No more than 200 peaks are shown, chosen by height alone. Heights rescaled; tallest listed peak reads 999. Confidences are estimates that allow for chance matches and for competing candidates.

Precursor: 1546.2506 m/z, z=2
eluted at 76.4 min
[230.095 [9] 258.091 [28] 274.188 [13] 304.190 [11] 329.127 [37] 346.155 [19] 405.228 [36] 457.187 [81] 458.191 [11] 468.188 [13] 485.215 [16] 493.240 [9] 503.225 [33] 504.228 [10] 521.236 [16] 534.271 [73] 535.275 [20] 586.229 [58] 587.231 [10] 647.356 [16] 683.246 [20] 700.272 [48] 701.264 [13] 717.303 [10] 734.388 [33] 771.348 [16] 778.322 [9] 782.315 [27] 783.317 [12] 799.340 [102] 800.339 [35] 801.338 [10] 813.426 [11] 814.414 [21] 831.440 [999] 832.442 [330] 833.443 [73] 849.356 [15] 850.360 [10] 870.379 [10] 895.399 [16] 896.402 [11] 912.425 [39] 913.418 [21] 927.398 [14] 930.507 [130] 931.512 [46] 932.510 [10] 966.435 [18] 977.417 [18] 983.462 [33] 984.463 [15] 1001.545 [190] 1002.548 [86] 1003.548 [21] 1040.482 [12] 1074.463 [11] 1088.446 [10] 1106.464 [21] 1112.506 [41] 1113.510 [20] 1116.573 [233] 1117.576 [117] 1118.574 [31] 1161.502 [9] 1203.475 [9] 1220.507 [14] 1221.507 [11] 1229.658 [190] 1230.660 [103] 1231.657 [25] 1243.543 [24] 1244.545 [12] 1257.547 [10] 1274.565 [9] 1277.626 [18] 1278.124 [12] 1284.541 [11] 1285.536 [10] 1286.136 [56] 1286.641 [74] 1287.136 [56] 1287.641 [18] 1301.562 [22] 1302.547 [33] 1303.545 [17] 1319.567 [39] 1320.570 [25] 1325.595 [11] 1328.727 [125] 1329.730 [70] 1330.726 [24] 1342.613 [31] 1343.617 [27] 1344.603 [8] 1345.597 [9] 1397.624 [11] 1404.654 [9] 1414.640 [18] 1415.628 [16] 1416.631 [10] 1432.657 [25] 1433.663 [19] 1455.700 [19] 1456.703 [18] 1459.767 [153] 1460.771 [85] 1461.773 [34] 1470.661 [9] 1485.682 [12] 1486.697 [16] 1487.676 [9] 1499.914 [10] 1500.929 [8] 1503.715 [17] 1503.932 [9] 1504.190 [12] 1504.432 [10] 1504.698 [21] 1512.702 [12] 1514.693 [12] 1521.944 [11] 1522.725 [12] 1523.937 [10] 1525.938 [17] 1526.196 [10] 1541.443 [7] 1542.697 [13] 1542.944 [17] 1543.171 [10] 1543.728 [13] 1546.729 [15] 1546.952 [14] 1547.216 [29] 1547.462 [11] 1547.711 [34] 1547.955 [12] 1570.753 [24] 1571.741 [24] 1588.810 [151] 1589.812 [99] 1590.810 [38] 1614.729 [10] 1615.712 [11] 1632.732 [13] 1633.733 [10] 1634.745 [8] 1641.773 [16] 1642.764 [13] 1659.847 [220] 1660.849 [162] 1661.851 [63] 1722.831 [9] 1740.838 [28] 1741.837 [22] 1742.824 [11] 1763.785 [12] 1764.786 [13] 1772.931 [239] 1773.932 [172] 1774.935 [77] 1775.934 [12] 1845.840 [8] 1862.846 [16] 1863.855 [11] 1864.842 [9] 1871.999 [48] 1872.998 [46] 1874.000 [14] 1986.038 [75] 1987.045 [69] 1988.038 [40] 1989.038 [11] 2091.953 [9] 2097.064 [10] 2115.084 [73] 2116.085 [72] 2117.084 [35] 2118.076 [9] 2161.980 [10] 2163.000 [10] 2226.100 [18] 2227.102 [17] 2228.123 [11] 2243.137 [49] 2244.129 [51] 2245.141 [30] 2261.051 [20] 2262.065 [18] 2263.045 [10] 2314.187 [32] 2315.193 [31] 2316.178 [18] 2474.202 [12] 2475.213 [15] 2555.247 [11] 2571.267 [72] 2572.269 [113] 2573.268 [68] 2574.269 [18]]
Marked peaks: 274.188: y2 | 405.228: y3 | 534.271: y4 | 647.356: y5 | 734.388: y6 | 831.440: y7 | 930.507: y8 | 1001.545: y9 | 1116.573: y10 | 1229.658: y11 | 1328.727: y12 | 1459.767: y13 | 1588.810: y14 | 1659.847: y15 | 1772.931: y16 | 1871.999: y17 | 1986.038: y18 | 2115.084: y19 | 2243.137: y20 | 2314.187: y21 | 2474.202: y22 | 2571.267: y23 | 1286.136: y23(2+) | 521.236: b6 | 778.322: b8 | 849.356: b9 | 977.417: b10 | 1106.464: b11 | 1220.507: b12 | 1319.567: b13 | 1432.657: b14 | 1632.732: b16 | 1763.785: b17 | 1862.846: b18 | 2161.980: b21 | 2261.051: b22 | 813.426: y7-H2O | 814.414: y7-NH3 | 2097.064: y19-H2O | 2226.100: y20-NH3 | 1277.626: y23-NH3(2+) | 503.225: b6-H2O | 1088.446: b11-H2O | 1203.475: b12-NH3 | 1301.562: b13-H2O | 1302.547: b13-NH3 | 1414.640: b14-H2O | 1485.682: b15-H2O | 1614.729: b16-H2O | 1615.712: b16-NH3 | 493.240: a6 | 1404.654: a14 | 230.095: PC[Carbamidomethyl]-CO internal | 258.091: PC[Carbamidomethyl] internal | 329.127: APC[Carbamidomethyl] internal | 457.187: PC[Carbamidomethyl]AQ internal | 586.229: PC[Carbamidomethyl]AQE internal | 700.272: PC[Carbamidomethyl]AQEN internal | 458.191: PC[Carbamidomethyl]AQ internal isotope | 504.228: b6-H2O isotope | 535.275: y4 isotope | 587.231: PC[Carbamidomethyl]AQE internal isotope | 832.442: y7 isotope | 833.443: y7 2nd isotope | 850.360: b9 isotope | 931.512: y8 isotope | 932.510: y8 2nd isotope | 1002.548: y9 isotope | 1003.548: y9 2nd isotope | 1117.576: y10 isotope | 1118.574: y10 2nd isotope | 1221.507: b12 isotope | 1230.660: y11 isotope | 1231.657: y11 2nd isotope | 1278.124: y23-NH3(2+) isotope | 1286.641: y23(2+) isotope | 1287.136: y23(2+) 2nd isotope | 1287.641: y23(2+) 3rd isotope | 1303.545: b13-NH3 isotope | 1320.570: b13 isotope | 1329.730: y12 isotope | 1330.726: y12 2nd isotope | 1433.663: b14 isotope | 1460.771: y13 isotope | 1461.773: y13 2nd isotope | 1486.697: b15-H2O isotope | 1589.812: y14 isotope | 1590.810: y14 2nd isotope | 1633.733: b16 isotope | 1634.745: b16 2nd isotope | 1660.849: y15 isotope | 1661.851: y15 2nd isotope | 1764.786: b17 isotope | 1773.932: y16 isotope | 1774.935: y16 2nd isotope | 1775.934: y16 3rd isotope | 1863.855: b18 isotope | 1872.998: y17 isotope | 1874.000: y17 2nd isotope | 1987.045: y18 isotope | 1988.038: y18 2nd isotope | 1989.038: y18 3rd isotope | 2116.085: y19 isotope | 2117.084: y19 2nd isotope | 2118.076: y19 3rd isotope | 2163.000: b21 isotope | 2227.102: y20-NH3 isotope | 2228.123: y20-NH3 2nd isotope | 2244.129: y20 isotope | 2245.141: y20 2nd isotope | 2262.065: b22 isotope | 2315.193: y21 isotope | 2316.178: y21 2nd isotope | 2475.213: y22 isotope | 2572.269: y23 isotope | 2573.268: y23 2nd isotope | 2574.269: y23 3rd isotope
Best candidate: GTSFGAPC[Carbamidomethyl]AQENVLAEMVIDAVPSIEMVR
Probability correct: 0.99
PTMs: carbamidomethylation on C8
Elemental formula: C132H215N35O44S3
Theoretical neutral mass: 3090.4824 Da
Error: +1.4 ppm
Bond coverage: 22 of 28
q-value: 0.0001
Measured neutral mass: 3090.487 Da
Order taken from the database: G1-A6, V28-R29

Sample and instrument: Organism: Synechocystis sp. PCC 6803 substr. GT-I. Recorded for this sample: strain: PCC 6803 substrain GT-I; material: cells; medium: BG-11; setting: turbidostat photobioreactor, artificial day-night light regime, 7% CO2. Enzyme used for proteolysis: trypsin. MS2 spectra: HCD, acquired on Q Exactive HF.